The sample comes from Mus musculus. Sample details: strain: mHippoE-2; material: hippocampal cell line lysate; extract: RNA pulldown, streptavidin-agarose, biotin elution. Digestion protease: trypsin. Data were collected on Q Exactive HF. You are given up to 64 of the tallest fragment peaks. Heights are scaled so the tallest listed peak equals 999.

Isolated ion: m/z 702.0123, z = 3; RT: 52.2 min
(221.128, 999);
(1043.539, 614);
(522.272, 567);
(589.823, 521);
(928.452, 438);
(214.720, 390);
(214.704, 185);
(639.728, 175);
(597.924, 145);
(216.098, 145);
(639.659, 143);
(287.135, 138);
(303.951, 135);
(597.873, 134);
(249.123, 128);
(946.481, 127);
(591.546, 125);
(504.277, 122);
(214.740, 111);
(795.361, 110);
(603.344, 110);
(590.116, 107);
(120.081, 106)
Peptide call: TFSDSTHVSVPN[Deamidated]DIVGKGDK
Probability: 85%
Other contenders: anything else 15%
PTMs: deamidation on N12
Formula: C90H142N24O34
Calculated monoisotopic mass: 2103.0120 Da
Precursor error: +1.4 ppm
Neutral mass: 2103.015 Da
Order not fixed by the main ion series: T1-F2, S3-V10, N12-I14, G16-K20
Ions assigned: {"F immonium": 120.081, "a(2)": 221.128, "b(2)": 249.123, "y(5)": 504.277, "y(10)²⁺": 522.272, "y(6)": 603.344, "y(18)²⁺": 928.452, "y(9)": 946.481, "y(10)": 1043.539}